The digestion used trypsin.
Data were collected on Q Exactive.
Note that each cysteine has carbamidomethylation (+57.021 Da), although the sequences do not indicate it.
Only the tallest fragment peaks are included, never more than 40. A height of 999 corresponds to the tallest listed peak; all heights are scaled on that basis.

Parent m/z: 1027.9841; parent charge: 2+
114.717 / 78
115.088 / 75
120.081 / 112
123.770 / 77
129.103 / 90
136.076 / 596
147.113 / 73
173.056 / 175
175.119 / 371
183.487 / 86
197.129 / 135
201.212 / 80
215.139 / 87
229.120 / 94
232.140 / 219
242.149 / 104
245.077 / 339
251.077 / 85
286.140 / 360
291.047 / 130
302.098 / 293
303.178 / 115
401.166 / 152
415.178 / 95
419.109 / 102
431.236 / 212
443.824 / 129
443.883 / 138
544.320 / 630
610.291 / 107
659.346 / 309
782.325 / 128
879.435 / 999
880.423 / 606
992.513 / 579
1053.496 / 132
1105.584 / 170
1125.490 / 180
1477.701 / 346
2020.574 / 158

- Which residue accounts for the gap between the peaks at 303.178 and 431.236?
  Difference 128.058, in line with glutamine (Q) (residue mass 128.059).

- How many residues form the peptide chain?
  18 amino acid residues.

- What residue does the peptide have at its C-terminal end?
  Arginine [R].

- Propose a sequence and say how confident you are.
  IGDEVECM(ox)ILGYDIQAGR
Estimated confidence: 99%

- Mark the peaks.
  136.076: immonium Y, 173.056: int(GD), 175.119: y1, 229.120: int(EV), 232.140: y2, 242.149: int(IQ), 245.077: int(DE), 286.140: b3, 302.098: int(GDE), 303.178: y3, 401.166: int(GDEV), 415.178: b4, 431.236: y4, 544.320: y5, 659.346: y6, 879.435: y8, 992.513: y9, 1105.584: y10, 1477.701: y13-CH4SO

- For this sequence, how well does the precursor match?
  Compared with the calculated m/z (1027.9797), the error amounts to +4.3 ppm.

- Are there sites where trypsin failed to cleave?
  Count: 0.

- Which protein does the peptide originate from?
  Cytidylate kinase (cmk, A0AA87NSD3, Treponema medium), residues 564 to 581.

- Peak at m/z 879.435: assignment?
  Peak m/z 879.435 -> y8: the last 8 residues (GYDIQAGR), charge 1+.